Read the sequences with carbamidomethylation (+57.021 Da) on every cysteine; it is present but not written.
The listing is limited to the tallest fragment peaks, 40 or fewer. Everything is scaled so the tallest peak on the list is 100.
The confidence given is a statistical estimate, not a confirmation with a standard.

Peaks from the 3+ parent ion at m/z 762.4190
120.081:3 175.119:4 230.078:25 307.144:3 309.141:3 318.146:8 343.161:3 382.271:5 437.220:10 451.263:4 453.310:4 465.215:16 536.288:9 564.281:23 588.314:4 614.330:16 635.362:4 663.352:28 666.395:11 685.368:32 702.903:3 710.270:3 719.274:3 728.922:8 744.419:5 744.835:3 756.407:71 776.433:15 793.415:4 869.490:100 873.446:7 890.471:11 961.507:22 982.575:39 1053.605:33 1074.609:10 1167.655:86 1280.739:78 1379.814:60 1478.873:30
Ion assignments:
ion	m/z
Imm-F	120.081
y1	175.119
b2	230.078
internal PGY	318.146
b3	343.161
y3	451.263
internal PGYF	465.215
internal PGYFV	564.281
y4	614.330
internal PGYFVV	663.352
y5	685.368
y6	756.407
y7	869.490
y8	982.575
y9	1053.605
y10	1167.655
y11	1280.739
y12	1379.814
y13	1478.873
Top candidate: DNIPGYFVVINAILAAYYIR (prob. 99%)
Mods: none
Precursor mass error: +4.2 ppm
Share of listed intensity explained: 82%
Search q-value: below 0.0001
Protein match: Dense granule protein 3 (GRA3, B6KEU8)
Residues the ladder does not order: D1-N2, P4-F7, Y18-I19

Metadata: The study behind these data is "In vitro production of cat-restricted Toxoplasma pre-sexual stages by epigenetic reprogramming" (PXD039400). The study covers Homo sapiens and Toxoplasma gondii RH. Sample conditions: strain: RH AP2XII-1 mAID / AP2XI-2 mAID; material: infected human foreskin fibroblast cells; genotype: AP2XII-1 and AP2XI-2 conditional double knockdown (auxin-inducible degron); treatment: indole-3-acetic acid (AP2 depletion); time: 48 h; medium: DMEM with 10% fetal bovine serum. The digest was prepared with trypsin. Spectra from Q Exactive HF.